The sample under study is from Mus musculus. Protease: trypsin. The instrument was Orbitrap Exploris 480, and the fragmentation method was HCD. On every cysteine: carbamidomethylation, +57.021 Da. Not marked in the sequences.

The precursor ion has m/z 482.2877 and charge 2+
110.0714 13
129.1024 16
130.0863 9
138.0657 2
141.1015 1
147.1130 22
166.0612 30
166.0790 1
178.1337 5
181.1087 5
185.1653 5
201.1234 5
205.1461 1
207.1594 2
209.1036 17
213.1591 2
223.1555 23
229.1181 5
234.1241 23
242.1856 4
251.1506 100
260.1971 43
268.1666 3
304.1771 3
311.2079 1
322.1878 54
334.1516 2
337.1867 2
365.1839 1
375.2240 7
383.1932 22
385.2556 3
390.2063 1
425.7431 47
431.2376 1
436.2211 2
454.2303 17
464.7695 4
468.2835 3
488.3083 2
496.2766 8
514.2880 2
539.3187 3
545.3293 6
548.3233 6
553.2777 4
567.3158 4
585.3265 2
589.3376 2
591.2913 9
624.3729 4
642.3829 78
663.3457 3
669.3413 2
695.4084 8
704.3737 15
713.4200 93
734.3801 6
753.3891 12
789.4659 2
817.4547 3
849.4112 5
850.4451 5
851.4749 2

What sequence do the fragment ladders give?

Precursor (2+) at m/z 482.2877: neutral mass 962.561 Da.

y series, reading in from the C-terminus, initial value water plus a proton (19.018):
y1 147.1130: +128.0952 = K
y2 260.1971: +113.0841 = L/I
y3 375.2240: +115.0269 = D
y4 488.3083: +113.0843 = L/I
y5 545.3293: +57.0210 = G
y6 642.3829: +97.0536 = P
y7 713.4200: +71.0371 = A
From: last y ion; to: whole peptide (MH+); difference: 250.15 = a mass that would fit H + L/I

b series, read from the N-terminus, starting from a proton (1.007):
b2 251.1506: +250.1433 = a mass that would fit H + L/I
b3 322.1878: +71.0372 = A
b ion 704.3737: +382.1859 = a gap (residues unknown)
b ion 817.4547: +113.0810 = L/I
Interval from the last b ion to the full peptide (MH+ less H2O): 128.10 = K

Result: [gap 250.1433]APGLDLK, incomplete where a mass is shown. L = Leu or Ile.

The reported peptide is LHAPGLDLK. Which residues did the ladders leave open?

Gap 250.1433 -> LH (250.143)
The peptide's calculated mass is 962.555 Da.

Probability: 99%
Labelled peaks:
- y1, 147.1130
- y2, 260.1971
- y3, 375.2240
- y4, 488.3083
- y5, 545.3293
- y6, 642.3829
- y7, 713.4200
- y8++, 425.7431
- b2, 251.1506
- b3, 322.1878
- b7, 704.3737
- b8, 817.4547
- y1-H2O, 129.1024
- y1-NH3, 130.0863
- y2-H2O, 242.1856
- y6-H2O, 624.3729
- y7-H2O, 695.4084
- b3-H2O, 304.1771
- a2, 223.1555
- a8, 789.4659
- int. HA-CO, 181.1087
- int. HA, 209.1036
- int. PGL, 268.1666
- int. PGLD, 383.1932
- int. PGLDL, 496.2766
- imm. H, 110.0714
Apparently also in the isolation window: LDADYPLR, charge 2, m/z 481.75; its peaks: b2 229.1181, y3 385.2556, y4 548.3233, y5 663.3457, y6 734.3801, y7 849.4112